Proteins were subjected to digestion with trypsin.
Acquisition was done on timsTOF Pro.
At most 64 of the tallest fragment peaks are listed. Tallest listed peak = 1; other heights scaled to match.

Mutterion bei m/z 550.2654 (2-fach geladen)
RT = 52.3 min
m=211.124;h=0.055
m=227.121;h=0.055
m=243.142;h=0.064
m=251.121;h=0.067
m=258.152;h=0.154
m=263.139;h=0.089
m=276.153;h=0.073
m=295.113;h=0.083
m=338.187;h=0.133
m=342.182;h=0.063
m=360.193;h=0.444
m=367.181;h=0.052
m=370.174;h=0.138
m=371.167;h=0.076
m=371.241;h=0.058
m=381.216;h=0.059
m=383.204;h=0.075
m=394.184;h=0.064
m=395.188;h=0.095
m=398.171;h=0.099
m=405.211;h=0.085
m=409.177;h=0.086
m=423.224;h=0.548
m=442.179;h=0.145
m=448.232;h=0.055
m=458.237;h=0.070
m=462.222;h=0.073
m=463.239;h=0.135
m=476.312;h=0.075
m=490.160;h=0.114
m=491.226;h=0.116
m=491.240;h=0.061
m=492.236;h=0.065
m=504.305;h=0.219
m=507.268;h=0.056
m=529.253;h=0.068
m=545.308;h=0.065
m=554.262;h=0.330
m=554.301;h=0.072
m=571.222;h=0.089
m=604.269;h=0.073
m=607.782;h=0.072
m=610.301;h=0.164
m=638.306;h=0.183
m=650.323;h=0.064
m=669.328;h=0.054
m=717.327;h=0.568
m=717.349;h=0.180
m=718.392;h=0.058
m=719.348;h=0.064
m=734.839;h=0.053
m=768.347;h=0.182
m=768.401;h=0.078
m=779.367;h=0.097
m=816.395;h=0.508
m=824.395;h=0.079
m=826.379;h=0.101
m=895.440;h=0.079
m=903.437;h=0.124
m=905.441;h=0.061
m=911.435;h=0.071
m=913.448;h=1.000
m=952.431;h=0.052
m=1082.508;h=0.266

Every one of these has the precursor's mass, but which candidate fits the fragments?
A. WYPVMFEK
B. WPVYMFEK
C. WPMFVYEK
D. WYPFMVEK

Candidate B. The number of matched b and y ions is 5 for A, 7 for B, 4 for C and 3 for D.

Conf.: confident
Ions assigned: 276.153: y2, 360.193: int PVY, 383.204: b3, 405.211: y3-18, 423.224: y3, 442.179: int YMF, 554.262: y4, 571.222: int YMFE, 717.327: y5, 816.395: y6, 895.440: y7-18, 913.448: y7